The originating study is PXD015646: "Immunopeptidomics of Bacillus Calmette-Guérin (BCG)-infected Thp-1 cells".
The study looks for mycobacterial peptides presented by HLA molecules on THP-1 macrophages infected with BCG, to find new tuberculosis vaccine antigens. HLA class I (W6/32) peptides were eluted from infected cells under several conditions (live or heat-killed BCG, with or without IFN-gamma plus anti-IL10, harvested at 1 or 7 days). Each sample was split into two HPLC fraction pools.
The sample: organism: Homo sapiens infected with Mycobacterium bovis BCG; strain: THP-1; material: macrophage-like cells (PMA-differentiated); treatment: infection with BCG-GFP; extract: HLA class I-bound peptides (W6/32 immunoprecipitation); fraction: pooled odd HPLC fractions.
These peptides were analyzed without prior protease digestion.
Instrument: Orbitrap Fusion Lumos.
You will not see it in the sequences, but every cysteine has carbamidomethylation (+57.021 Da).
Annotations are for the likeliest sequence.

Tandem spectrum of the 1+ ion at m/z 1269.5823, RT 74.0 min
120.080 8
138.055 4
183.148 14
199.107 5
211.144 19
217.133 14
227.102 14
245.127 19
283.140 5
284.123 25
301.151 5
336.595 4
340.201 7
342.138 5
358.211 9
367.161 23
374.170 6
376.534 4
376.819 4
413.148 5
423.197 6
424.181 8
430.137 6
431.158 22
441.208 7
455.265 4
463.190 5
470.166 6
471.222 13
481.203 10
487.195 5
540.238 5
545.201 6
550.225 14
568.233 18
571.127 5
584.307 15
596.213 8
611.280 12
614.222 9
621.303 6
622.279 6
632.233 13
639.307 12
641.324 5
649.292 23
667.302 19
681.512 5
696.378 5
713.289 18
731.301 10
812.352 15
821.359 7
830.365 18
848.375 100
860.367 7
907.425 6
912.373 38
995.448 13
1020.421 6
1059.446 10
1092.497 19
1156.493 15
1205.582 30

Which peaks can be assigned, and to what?
912.373  y9
1059.446  y10 +F
1156.493  y11 +P
211.144  b2 +IP
358.211  b3 +F
455.265  b4 +P
584.307  b5 +E
641.324  b6 +G
622.279  y7-64
848.375  y9-64
995.448  y10-64
1092.497  y11-64
183.148  a2
1205.582  precursor-64
120.080  imm F

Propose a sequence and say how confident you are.
IPFPEGM(ox)GGSVY (high, 99%)

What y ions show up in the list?
y9, y10 and y11.